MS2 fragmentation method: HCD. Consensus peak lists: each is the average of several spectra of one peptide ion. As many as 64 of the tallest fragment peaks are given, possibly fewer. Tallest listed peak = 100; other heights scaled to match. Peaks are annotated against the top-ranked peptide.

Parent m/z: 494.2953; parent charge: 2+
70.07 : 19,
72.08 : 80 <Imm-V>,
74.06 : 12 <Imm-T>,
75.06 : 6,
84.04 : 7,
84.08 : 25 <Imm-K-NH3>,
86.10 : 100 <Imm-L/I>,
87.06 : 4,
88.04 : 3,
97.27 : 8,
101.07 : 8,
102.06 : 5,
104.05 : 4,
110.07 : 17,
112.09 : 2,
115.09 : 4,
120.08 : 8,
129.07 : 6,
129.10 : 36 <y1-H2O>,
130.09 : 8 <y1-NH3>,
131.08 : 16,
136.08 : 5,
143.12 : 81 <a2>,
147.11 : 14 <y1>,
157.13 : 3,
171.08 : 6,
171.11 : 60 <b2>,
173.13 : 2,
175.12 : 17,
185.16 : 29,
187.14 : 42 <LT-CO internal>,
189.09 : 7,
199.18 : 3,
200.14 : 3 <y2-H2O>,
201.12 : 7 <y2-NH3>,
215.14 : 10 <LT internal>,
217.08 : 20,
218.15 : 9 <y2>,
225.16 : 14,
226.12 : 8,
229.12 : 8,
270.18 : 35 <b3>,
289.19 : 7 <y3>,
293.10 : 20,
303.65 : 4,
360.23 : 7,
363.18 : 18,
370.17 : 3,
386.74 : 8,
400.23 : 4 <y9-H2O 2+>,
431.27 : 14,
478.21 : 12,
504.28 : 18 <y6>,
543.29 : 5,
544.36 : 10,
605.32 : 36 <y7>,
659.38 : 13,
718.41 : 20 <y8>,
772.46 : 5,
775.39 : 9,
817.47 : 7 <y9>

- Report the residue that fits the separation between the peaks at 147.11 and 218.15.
  The gap equals 71.04 and corresponds to alanine (A), which has a residue mass of 71.04.

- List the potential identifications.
  1. GIVLTGSAAAK: 0.99